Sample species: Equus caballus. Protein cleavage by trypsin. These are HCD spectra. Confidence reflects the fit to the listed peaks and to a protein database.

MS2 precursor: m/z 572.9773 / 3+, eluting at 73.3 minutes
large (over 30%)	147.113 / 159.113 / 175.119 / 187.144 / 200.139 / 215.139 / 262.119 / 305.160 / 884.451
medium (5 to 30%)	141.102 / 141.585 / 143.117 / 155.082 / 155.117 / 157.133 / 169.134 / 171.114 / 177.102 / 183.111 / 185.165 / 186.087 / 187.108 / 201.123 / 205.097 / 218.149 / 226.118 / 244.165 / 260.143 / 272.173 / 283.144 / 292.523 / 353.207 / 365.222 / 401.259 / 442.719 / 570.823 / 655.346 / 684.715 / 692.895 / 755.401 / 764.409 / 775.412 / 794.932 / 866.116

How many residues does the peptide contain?
15 residues in total.

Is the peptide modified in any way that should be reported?
Modifications to report: none.

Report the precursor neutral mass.
Take the m/z, subtract 1.00728, multiply what remains by 3, and you get 1715.910 Da.

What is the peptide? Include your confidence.
* AGGFLMKKELNYFAK [0.99]

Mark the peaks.
y1+ (147.11), y3++ (183.11), b3+ (186.09), y2-H2O+ (200.14), y2-NH3+ (201.12), y2+ (218.15), GGF internal (262.12), y3+ (365.22), y9++ (570.82), y11++ (692.90), y6+ (755.40), y13++ (794.93), y7+ (884.45)